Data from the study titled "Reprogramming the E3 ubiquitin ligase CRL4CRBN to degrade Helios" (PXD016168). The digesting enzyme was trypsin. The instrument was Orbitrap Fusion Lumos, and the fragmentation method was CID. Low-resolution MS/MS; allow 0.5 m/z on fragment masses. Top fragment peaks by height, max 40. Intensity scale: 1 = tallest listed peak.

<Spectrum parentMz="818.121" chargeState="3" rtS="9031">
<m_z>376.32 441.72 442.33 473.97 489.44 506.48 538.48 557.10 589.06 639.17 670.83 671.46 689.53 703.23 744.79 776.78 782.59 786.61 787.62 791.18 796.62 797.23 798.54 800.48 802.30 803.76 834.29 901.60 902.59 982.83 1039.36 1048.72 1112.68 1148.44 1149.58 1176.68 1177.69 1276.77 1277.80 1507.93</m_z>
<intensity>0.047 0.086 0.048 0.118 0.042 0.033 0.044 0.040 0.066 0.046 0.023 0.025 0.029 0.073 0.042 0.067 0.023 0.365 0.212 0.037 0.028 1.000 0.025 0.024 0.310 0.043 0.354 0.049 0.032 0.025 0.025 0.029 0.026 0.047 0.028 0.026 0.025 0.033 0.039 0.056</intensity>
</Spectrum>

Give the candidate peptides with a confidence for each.
(tmt)-M(ox)K(tmt)PDETPMFDPSLLK(tmt)
P(correct): 0.99

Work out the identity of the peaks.
y1 376.32, b4^2 473.97, y2 489.44, b5^2 538.48, b6^2 589.06, y9^2 639.17, y4-18 671.46, y5 786.61, y5 M+1 787.62, b10^2 834.29, y6 901.60, y6 M+1 902.59, b13^2 982.83, y7 1048.72, b6 1176.68, y9 1276.77

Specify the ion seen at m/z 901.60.
The m/z 901.60 peak is y6, meaning the last 6 residues (DPSLLK), charge 1+.